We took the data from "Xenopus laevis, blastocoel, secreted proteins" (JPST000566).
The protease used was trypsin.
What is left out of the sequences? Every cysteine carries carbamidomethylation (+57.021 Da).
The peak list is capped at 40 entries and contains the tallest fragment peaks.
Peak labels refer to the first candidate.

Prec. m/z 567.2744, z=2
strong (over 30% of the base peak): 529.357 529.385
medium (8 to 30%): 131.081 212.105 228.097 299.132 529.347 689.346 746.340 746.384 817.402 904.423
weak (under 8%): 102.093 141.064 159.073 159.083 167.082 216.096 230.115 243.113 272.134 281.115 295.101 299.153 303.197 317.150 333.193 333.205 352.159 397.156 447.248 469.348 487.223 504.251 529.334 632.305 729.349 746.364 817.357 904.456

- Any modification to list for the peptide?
  None to report.

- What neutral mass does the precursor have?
  1132.534 Da, which is the difference m/z − 1.00728 multiplied by 2.

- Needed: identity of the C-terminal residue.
  The residue is lysine (K).

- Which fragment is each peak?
    333.19 y2
  447.25 y3
  504.25 y4
  632.31 y6
  689.35 y7
  746.36 y8
  817.40 y9
  904.42 y10
  159.07 b2
  230.12 b3
  317.15 b4
  487.22 y4-NH3
  729.35 y8-NH3
  141.06 b2-H2O
  212.11 b3-H2O
  299.13 b4-H2O
  131.08 a2
  216.10 SAG internal
  243.11 AGN internal

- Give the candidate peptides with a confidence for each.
  - ASASAGGGAGNWK | secure

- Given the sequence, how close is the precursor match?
  Theory gives m/z 567.2703; the error is then +7.2 ppm.

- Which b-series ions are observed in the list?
  b2, b3 and b4.